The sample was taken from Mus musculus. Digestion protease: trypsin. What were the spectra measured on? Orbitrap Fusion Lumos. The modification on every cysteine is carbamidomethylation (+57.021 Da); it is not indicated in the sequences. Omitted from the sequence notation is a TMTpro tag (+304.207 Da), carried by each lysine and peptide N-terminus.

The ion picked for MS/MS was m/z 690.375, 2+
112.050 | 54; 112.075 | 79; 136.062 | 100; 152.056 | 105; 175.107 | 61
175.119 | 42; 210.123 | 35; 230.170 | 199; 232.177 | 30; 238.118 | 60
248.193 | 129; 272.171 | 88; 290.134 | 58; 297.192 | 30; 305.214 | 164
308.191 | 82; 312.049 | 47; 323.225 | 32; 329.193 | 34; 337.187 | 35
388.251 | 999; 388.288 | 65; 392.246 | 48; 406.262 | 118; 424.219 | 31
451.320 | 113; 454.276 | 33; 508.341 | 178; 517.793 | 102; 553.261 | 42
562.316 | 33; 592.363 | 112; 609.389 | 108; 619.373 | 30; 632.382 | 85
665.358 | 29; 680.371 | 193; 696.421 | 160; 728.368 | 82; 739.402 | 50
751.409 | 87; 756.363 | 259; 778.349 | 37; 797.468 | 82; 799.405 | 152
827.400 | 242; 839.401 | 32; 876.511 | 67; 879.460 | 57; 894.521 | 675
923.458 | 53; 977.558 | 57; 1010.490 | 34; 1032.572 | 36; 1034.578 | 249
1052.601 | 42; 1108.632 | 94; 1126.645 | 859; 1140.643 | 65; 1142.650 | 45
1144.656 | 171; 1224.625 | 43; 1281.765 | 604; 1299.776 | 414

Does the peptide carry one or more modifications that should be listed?
Yes: phosphorylation on T1.

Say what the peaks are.
451.320 (y1 +K), 508.341 (y2 +G), 609.389 (y3 +T), 696.421 (y4 +S), 797.468 (y5 +T), 894.521 (y6 +P), 592.363 (y3-NH3), 876.511 (y6-H2O), 305.214 (intact tag)

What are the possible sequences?
T(+79.97)PTSTGK
Confidence: high, 99%